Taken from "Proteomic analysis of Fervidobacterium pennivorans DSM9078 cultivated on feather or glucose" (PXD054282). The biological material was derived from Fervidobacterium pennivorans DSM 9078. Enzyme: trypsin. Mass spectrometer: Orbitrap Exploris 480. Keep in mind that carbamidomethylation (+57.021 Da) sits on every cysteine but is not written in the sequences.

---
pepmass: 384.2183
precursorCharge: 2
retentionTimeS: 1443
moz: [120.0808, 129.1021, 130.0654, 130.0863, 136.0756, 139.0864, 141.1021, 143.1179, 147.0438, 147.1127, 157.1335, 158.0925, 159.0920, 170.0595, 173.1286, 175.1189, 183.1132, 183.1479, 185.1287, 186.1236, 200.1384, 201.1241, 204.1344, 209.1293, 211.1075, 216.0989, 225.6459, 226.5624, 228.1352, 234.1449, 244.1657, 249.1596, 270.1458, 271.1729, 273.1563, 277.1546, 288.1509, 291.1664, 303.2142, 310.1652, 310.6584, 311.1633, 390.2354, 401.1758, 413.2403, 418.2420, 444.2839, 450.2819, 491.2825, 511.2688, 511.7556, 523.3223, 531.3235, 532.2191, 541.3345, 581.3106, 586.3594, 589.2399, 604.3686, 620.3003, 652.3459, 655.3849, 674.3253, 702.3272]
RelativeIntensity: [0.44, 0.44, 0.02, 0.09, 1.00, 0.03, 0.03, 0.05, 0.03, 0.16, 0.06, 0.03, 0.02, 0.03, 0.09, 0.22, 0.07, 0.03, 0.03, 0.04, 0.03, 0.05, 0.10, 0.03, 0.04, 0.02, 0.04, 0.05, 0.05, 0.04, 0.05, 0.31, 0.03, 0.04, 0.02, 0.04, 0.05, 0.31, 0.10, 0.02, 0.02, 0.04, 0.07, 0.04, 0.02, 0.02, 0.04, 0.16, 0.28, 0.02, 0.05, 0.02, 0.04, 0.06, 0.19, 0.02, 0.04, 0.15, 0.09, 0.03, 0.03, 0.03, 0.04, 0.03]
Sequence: YLTVSGK (prob. 0.99)
Precursor error: -0.6 ppm
Explained intensity: 54%
Bond coverage: 6 of 6
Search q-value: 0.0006
Taxon: Fervidobacterium pennivorans
Measured neutral mass: 766.422 Da
Stretches of unproven order: none
Labelled peaks: [(147.1127, "y1 +K"), (204.1344, "y2 +G"), (291.1664, "y3 +S"), (390.2354, "y4 +V"), (491.2825, "y5 +T"), (604.3686, "y6 +L"), (277.1546, "b2 +YL"), (129.1021, "y1-H2O"), (130.0863, "y1-NH3"), (186.1236, "y2-H2O"), (273.1563, "y3-H2O"), (586.3594, "y6-H2O"), (249.1596, "a2"), (173.1286, "internal TV-CO"), (183.1132, "internal TV-H2O"), (201.1241, "internal TV"), (136.0756, "Imm-Y")]